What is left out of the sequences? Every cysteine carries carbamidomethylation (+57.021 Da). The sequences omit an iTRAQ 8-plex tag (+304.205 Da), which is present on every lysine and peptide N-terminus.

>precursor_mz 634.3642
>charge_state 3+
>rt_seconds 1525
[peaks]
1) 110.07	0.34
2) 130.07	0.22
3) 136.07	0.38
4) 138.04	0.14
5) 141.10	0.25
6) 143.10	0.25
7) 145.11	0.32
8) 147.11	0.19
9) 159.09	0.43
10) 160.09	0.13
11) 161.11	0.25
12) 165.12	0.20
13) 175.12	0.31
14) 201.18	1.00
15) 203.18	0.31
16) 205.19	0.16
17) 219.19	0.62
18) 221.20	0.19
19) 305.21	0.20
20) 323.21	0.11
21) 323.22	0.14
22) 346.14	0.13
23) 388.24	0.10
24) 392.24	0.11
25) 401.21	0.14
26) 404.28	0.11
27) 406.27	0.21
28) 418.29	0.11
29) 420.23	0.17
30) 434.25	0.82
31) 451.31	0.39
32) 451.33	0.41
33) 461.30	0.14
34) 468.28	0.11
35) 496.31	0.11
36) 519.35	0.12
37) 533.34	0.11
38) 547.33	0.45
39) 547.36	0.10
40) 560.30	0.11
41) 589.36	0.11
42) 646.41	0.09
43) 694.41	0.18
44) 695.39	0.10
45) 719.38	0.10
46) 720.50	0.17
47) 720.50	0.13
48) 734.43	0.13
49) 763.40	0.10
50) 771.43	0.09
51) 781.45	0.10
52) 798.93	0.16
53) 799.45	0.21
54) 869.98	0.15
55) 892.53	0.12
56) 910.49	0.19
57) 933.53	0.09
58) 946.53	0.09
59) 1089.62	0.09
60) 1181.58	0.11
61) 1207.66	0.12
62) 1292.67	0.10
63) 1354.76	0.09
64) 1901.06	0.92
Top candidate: ELFSEVGDLKR
Reliability: confident, 99%
Also possible: nothing close
PTMs: only the fixed ones | Molecular formula: C71[13C]14H141N21[15N]2O25 | Precursor mass error: -9.0 ppm | Explained intensity: 21% | Bonds covered: 7 of 10 | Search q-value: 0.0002 | Order not fixed by the main ion series: V6-D8, L9-K10
Explained peaks: 175.12 = y1, 720.50 = y3, 496.31 = y6++, 1354.76 = y9, 734.43 = y10++, 434.25 = b1, 547.33 = b2, 694.41 = b3, 781.45 = b4, 910.49 = b5, 1181.58 = b8, 406.27 = a1, 519.35 = a2

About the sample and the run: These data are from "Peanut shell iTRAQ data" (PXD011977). Organism: Arachis hypogaea. Conditions of this sample: run type: fraction series; material: shell; extract: high-pH reversed-phase peptide fraction; itraq channels: mixed treatment conditions. For digestion, trypsin was used. Instrument for these spectra: TripleTOF 5600.